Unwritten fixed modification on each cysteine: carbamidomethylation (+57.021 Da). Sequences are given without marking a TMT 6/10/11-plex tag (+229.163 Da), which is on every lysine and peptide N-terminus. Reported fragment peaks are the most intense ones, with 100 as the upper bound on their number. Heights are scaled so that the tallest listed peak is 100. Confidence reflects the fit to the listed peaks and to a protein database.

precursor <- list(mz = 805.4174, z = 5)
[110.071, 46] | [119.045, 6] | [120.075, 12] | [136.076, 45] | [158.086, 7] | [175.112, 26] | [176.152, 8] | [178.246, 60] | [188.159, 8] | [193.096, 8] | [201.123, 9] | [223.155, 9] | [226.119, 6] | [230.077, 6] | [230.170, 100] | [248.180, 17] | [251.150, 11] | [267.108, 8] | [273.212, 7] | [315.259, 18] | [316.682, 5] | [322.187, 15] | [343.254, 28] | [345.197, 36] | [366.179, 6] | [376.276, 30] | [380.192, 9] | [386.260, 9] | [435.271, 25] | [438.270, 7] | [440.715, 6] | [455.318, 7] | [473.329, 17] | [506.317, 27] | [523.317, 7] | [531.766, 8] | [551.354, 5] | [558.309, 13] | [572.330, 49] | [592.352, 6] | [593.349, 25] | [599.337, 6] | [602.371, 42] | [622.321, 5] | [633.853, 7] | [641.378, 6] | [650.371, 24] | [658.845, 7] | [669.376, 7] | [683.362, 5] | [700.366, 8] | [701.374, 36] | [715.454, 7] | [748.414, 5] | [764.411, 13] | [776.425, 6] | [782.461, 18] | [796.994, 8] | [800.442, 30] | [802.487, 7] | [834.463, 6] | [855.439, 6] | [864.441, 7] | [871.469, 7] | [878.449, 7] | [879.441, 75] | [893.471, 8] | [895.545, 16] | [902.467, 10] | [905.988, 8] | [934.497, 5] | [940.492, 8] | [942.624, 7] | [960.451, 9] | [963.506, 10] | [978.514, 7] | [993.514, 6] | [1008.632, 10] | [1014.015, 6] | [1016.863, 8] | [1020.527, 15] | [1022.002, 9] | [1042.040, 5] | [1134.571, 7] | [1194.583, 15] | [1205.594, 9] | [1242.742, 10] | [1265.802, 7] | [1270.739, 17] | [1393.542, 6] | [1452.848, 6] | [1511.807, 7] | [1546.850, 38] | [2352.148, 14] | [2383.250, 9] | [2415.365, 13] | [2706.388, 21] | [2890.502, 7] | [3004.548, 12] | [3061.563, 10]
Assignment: LYSGNDVTDISDDRFPKPPEIANGYVEHLFR (confident)
PTMs: only the fixed ones | Share of listed intensity explained: 44% | Bond coverage: 18 of 30 | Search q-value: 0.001 | Taxon: Homo sapiens | Neutral mass: 4022.051 Da
What each peak is:
322.187	y2 +FR
435.271	y3 +L
572.330	y4 +H
701.374	y5 +E
800.442	y6 +V
963.506	y7 +Y
1020.527	y8 +G
1134.571	y9 +N
748.414	y17 3+
343.254	b1 +L
506.317	b2 +Y
593.349	b3 +S
650.371	b4 +G
764.411	b5 +N
879.441	b6 +D
978.514	b7 +V
1194.583	b9 +TD
902.467	b20 3+
683.362	y5-H2O
315.259	a1
366.179	int. VEH
380.192	int. EHL
622.321	int. PPEIAN
110.071	Imm-H
136.076	Imm-Y
230.170	intact tag

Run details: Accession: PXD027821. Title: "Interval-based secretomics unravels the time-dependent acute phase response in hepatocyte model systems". The material is from Homo sapiens. Protease: trypsin. The spectra were recorded on Q Exactive.